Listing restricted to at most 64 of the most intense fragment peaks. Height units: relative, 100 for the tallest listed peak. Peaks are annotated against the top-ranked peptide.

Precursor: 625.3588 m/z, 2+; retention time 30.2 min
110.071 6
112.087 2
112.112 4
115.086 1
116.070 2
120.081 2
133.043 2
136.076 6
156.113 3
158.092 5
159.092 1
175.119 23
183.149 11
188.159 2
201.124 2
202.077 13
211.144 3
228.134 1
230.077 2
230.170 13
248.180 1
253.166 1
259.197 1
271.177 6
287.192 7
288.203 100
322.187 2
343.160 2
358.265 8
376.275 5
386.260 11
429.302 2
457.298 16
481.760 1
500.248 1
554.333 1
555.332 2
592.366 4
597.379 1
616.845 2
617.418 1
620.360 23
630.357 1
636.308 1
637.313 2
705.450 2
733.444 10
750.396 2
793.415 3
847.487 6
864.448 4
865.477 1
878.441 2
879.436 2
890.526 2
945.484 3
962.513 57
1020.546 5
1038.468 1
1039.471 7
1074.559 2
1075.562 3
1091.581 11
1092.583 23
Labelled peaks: 175.119 [y1] | 288.203 [y2] | 630.357 [y5] | 793.415 [y6] | 287.192 [b1] | 386.260 [b2] | 457.298 [b3] | 620.360 [b4] | 733.444 [b5] | 847.487 [b6] | 962.513 [b7] | 158.092 [y1-NH3] | 271.177 [y2-NH3] | 500.248 [y4-NH3] | 945.484 [b7-NH3] | 259.197 [a1] | 358.265 [a2] | 429.302 [a3] | 592.366 [a4] | 705.450 [a5] | 616.845 [parent-NH3++] | 228.134 [int. LN] | 230.077 [int. ND] | 343.160 [int. LND] | 112.087 [immonium R-NH3] | 136.076 [immonium Y] | 230.170 [intact tag]
Candidates, best first: {"(tmt)-GVAYLNDIR": "high"}
Modifications: a TMT 6/10/11-plex tag on the N-terminus; Elemental formula: C53[13C]4H93N14[15N]O16; Monoisotopic mass: 1248.7029 Da; Mass error: +0.1 ppm; Matched intensity: 70%; Backbone bonds with an ion: 8 of 8; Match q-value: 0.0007; Source protein: Dihydropteroate synthase (sul2, A0A411DI98); Position in protein: 99-107; Precursor neutral mass: 1248.703 Da; Order not shown by the fragments: none

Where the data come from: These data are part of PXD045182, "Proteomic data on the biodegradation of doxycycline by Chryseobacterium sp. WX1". The origin of the sample is Chryseobacterium sp. P567. Experimental condition: strain: WX1; material: cells; time: 24 h; medium: doxycycline degradation medium. The proteins had been digested by trypsin. Note that the data were acquired on Orbitrap Exploris 480 with HCD fragmentation.